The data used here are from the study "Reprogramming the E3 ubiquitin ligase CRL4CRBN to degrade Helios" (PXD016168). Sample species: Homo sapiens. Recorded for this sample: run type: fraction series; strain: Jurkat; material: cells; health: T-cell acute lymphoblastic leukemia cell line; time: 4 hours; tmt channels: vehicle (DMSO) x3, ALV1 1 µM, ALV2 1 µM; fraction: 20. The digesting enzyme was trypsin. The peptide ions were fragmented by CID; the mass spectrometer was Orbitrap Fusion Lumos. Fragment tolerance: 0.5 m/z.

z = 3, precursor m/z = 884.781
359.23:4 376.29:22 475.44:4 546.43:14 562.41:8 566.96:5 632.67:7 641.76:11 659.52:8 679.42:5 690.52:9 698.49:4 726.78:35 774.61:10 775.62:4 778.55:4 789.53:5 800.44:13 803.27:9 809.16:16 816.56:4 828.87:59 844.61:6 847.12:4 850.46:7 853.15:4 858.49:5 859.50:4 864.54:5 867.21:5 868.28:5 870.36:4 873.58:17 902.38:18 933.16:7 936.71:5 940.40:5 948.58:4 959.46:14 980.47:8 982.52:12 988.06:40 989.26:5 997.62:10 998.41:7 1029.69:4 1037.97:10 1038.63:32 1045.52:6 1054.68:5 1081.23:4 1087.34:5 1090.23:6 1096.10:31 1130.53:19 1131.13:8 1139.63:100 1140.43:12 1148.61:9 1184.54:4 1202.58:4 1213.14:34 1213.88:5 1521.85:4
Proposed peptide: NNFSDTGNFGFGIQEHIDLGIK(tmt)
Certainty: confident
Mods: a TMT 6/10/11-plex tag on K22
Formula: C116[13C]4H179N30[15N]O37
Monoisotopic mass: 2651.3183 Da
Bonds covered: 12 of 21
Source protein: Large ribosomal subunit protein uL5 (RPL11, P62913)
Residues: 97-118
Neutral mass: 2651.321 Da
Annotation:
546.43 y3 +GIK(tmt)
659.52 y4 +L
774.61 y5 +D
641.76 y9++
726.78 y11++ +GI
800.44 y12++ +F
828.87 y13++ +G
902.38 y14++ +F
959.46 y15++ +N
1037.97 y17++ +TG
809.16 y20+++ +FSD
679.42 b6
850.46 b8 +GN
980.47 b9-NH3
1184.54 b11-NH3
376.29 y1 or b3
997.62 b9 or b18++
775.62 y5 13C